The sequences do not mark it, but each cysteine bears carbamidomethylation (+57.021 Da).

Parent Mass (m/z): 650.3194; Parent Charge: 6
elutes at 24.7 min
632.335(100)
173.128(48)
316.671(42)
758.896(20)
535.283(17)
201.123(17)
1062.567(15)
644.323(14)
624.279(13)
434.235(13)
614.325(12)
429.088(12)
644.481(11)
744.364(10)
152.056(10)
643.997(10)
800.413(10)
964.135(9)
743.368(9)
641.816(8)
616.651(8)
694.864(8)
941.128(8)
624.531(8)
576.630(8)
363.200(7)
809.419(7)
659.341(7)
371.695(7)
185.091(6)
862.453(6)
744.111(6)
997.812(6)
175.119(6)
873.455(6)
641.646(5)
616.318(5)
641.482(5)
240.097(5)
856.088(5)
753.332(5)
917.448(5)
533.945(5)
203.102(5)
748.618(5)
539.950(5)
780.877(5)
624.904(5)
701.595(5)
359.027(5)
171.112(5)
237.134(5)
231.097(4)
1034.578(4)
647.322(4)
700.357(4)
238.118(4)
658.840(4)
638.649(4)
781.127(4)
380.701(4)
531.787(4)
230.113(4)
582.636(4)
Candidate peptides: {"TVATTRPTPHPTGAQTQTTFTTHMPSASTEQPTATSR": "high"}
Formula: C163H262N50O59S; Bond coverage: 13 of 36; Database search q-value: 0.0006; Stretches of unproven order: T1-V2, A3-H10, P11-A14, T19-E30, T35-S36
Ion assignments:
632.335(100) <y6>
173.128(48) <a2>
316.671(42) <y6²⁺>
758.896(20) <b15²⁺>
535.283(17) <y5>
201.123(17) <b2>
1062.567(15) <b10>
644.323(14) <?>
624.279(13) <?>
434.235(13) <y4>
614.325(12) <y6-H2O>
429.088(12) <?>
644.481(11) <?>
744.364(10) <?>
152.056(10) <?>
643.997(10) <?>
800.413(10) <b16-H2O²⁺>
964.135(9) <?>
743.368(9) <y7-NH3>
641.816(8) <?>
616.651(8) <b18³⁺+i>
694.864(8) <b14²⁺>
941.128(8) <?>
624.531(8) <?>
576.630(8) <?>
363.200(7) <y3>
809.419(7) <b16²⁺>
659.341(7) <?>
371.695(7) <y7-H2O²⁺>
185.091(6) <internal PS>
862.453(6) <?>
744.111(6) <?>
997.812(6) <?>
175.119(6) <y1>
873.455(6) <b17²⁺>
641.646(5) <?>
616.318(5) <b18³⁺>
641.482(5) <?>
240.097(5) <?>
856.088(5) <?>
753.332(5) <?>
917.448(5) <?>
533.945(5) <?>
203.102(5) <internal TT>
748.618(5) <?>
539.950(5) <b16³⁺>
780.877(5) <?>
624.904(5) <?>
701.595(5) <?>
359.027(5) <?>
171.112(5) <internal VA>
237.134(5) <?>
231.097(4) <internal TE>
1034.578(4) <a10>
647.322(4) <prec-H2O⁶⁺>
700.357(4) <?>
238.118(4) <?>
658.840(4) <?>
638.649(4) <?>
781.127(4) <?>
380.701(4) <y7²⁺>
531.787(4) <b10²⁺>
230.113(4) <internal QT>
582.636(4) <b17³⁺>

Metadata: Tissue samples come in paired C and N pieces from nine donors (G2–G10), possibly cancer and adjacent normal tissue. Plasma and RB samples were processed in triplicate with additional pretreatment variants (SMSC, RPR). Digestion: trypsin. Fragmentation type: HCD.